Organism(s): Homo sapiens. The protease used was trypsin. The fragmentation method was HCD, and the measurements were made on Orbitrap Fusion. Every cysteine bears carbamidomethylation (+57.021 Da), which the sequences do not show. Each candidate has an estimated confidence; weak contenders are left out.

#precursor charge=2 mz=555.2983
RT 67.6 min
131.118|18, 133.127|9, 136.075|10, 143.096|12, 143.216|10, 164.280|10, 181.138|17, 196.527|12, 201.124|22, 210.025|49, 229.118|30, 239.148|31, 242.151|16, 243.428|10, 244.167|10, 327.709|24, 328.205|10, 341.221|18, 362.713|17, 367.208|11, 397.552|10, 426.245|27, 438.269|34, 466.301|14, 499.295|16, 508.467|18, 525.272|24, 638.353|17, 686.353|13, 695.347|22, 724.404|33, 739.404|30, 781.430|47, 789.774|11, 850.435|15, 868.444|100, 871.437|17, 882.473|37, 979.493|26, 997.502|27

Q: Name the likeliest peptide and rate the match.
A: LQETLSAADR(+6) - 99%

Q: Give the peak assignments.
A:
181.138: y1+
242.151: b2+
367.208: y3+
525.272: y5+
638.353: y6+
739.404: y7+
850.435: y8-H2O+
868.444: y8+
979.493: y9-NH3+

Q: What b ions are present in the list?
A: b2.

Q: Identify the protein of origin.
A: DNA-dependent protein kinase catalytic subunit (PRKDC, P78527), residues 15 to 24.

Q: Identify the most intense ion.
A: Identity of m/z 868.444: y8+ - the last 8 residues (ETLSAADR), charge 1+.